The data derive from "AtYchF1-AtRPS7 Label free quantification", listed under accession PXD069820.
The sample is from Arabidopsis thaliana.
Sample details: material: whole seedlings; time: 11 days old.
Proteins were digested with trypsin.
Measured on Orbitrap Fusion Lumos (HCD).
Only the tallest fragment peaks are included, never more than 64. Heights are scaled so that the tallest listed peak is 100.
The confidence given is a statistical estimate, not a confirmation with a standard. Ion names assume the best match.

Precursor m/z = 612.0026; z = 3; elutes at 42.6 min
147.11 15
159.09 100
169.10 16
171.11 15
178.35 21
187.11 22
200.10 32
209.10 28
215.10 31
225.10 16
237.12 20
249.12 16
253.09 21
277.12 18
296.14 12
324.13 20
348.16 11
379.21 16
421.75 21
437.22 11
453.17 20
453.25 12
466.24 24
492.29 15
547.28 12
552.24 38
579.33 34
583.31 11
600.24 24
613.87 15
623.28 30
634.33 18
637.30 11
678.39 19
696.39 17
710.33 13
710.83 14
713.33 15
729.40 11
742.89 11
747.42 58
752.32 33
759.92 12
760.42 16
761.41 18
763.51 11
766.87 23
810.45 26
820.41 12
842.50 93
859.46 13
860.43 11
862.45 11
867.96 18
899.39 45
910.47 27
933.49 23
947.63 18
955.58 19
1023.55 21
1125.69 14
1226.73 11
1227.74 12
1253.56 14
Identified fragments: y1 +K at 147.11, y7 at 842.50, y7(2+) at 421.75, y8 +I at 955.58, y10 +GL at 1125.69, y11 +T at 1226.73, y11(2+) at 613.87, y12(2+) +E at 678.39, y13(2+) +Y at 759.92, y14(2+) +T at 810.45, y15(2+) +D at 867.96, b2 +VD at 215.10, y15-NH3(2+) at 859.46, a2 at 187.11, int PDKEI at 583.31, int PDKEIL at 696.39, y13(2+)+i at 760.42, y11+i at 1227.74
Rank 1: VDTYETGLIPDKEILK
Confidence: 99%
Alternatives: n/a
Precursor mass error: +4.8 ppm
Bond coverage: 9 of 15
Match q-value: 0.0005
Measured neutral mass: 1832.986 Da
Stretches of unproven order: G7-L8, P10-L15